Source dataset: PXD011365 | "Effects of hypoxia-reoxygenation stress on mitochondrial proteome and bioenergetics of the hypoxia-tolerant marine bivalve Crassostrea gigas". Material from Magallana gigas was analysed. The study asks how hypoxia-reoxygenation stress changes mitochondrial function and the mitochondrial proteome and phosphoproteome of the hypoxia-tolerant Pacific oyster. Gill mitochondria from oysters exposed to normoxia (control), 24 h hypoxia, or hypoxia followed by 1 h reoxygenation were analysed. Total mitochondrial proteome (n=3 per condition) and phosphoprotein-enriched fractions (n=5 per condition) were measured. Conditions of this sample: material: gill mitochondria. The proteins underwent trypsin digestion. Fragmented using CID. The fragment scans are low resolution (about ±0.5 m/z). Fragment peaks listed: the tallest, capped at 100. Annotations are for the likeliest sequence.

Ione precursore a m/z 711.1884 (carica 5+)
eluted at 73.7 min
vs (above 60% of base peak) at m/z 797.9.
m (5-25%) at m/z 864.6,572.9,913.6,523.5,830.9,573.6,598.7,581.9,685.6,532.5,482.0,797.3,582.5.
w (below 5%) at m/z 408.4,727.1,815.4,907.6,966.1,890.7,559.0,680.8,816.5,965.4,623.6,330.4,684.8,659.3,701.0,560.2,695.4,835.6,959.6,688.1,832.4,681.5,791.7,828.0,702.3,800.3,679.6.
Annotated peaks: y17^2 (890.7); y23^3 (797.9); y24^3 (830.9); y26^3 (913.6); b8^2 (408.4); b9^2 (482.0); b10^2 (532.5); b11^2 (581.9); b11-H2O^2 (572.9); b10-H2O^2 or y15^3 (523.5)
Call: DGHHIVGVFTVPDVNGKPDPLALAAAKDNIPVFK - high
Modifications: none; Error: +3.4 ppm; Share of listed intensity explained: 64%; Backbone bonds with an ion: 5 of 33; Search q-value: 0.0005; Observed mass: 3550.906 Da